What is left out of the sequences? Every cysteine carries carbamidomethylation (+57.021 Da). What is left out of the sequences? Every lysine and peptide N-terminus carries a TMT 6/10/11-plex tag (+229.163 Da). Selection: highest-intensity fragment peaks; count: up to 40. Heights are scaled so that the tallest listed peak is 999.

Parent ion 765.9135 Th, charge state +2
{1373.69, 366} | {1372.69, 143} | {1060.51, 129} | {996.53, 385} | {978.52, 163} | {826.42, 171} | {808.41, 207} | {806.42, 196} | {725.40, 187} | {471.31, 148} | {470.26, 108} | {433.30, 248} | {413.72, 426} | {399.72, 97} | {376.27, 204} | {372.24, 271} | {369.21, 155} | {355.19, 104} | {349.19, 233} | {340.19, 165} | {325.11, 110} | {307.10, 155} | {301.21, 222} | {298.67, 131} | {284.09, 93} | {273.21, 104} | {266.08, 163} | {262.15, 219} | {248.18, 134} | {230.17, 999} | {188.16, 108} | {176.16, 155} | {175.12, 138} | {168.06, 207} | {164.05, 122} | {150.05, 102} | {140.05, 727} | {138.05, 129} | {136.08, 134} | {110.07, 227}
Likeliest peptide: AAVGYDYEGK
Confidence: almost certain, 99%
Runners-up: none
Share of listed intensity explained: 33%
Bonds covered: 6 of 9
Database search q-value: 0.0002
Protein match: SH3 domain-containing protein (NEMVEDRAFT_v1g79346, A7RF47)
Protein positions: 280-289
Protein's organism: Nematostella vectensis
Peaks accounted for: {"136.08": "imm(Y)", "230.17": "intact tag", "273.21": "a1", "301.21": "b1", "372.24": "b2", "376.27": "y1", "433.30": "y2", "471.31": "b3", "725.40": "y4", "806.42": "b6", "1060.51": "y7"}

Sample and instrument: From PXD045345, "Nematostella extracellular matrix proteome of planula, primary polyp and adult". Sample: Nematostella vectensis. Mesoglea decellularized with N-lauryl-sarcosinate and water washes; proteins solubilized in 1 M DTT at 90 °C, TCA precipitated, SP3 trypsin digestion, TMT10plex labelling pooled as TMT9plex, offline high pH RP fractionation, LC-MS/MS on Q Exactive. The peptides result from digestion with trypsin. The spectra were recorded on Q Exactive.